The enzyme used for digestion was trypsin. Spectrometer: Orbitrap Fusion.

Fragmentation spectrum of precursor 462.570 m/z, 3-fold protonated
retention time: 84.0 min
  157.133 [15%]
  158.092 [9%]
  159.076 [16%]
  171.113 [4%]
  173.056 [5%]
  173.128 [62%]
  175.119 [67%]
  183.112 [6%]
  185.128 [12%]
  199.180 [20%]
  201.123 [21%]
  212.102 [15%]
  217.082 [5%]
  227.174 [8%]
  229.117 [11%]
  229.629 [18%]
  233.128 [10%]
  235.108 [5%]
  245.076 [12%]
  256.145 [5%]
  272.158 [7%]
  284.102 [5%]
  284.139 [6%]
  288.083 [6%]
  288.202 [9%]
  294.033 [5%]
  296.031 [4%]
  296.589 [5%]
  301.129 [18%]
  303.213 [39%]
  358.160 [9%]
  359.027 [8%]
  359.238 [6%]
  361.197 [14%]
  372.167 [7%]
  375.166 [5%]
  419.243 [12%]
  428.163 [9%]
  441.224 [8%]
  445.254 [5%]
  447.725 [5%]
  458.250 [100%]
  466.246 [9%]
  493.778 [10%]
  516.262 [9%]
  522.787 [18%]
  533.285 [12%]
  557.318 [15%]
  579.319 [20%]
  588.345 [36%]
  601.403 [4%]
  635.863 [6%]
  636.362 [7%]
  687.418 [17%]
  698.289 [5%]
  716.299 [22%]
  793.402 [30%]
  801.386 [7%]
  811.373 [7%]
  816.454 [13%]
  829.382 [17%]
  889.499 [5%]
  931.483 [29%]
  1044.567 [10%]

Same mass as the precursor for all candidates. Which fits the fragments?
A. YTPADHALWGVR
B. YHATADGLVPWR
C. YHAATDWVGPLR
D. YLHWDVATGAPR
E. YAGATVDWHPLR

B; YHATADGLVPWR. b and y ions matched in the spectrum: 1 for A, 9 for B, 4 for C, 2 for D and 3 for E.

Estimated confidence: very high, 99%
Marked peaks: 458.250 -> y3, 175.119 -> y1, 716.299 -> b7, 301.129 -> b2, 229.629 -> y3 2+, 829.382 -> b8, 557.318 -> y4, 361.197 -> y2, 158.092 -> y1-NH3, 441.224 -> y3-NH3, 801.386 -> a8, 372.167 -> b3, 811.373 -> b8-H2O, 698.289 -> b7-H2O
Further peaks fit a co-eluting peptide: ASALLDEVGLDKR, 3+, precursor 462.92. Ions: 159.076 -> b2, 303.213 -> y2, 588.345 -> y5, 687.418 -> y6, 816.454 -> y7, 931.483 -> y8, 1044.567 -> y9